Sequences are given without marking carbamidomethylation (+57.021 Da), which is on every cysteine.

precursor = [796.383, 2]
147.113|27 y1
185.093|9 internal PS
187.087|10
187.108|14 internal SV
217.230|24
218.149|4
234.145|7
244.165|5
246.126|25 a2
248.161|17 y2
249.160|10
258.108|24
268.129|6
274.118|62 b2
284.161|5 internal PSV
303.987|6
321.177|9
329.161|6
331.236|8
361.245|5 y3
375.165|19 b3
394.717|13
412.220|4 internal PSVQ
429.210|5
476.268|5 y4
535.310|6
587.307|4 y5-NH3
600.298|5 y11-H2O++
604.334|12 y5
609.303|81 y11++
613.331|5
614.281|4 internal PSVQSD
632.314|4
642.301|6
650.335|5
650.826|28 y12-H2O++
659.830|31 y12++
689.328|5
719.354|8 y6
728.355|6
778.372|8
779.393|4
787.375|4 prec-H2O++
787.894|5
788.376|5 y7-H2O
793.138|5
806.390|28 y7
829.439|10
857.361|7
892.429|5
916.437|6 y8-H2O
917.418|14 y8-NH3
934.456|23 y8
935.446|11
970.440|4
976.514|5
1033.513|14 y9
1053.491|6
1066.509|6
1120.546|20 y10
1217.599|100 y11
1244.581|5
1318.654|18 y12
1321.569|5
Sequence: SWTPSVQSDQDITK
Posterior probability: 99%
Monoisotopic mass: 1590.7526 Da | Bonds covered: 12 of 13 | Source protein: Caprin family member 2 (CAPRIN2, A0A3Q1MWB6) | Protein's organism: Bos taurus | Stretches of unproven order: S1-W2

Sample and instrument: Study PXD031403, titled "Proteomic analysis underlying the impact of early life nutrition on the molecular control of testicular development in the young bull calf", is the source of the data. Material from Bos taurus was analysed. Recorded for this sample: material: testes parenchyma. Proteolysis was carried out with trypsin. The spectra come from Q Exactive, and fragmentation was by HCD.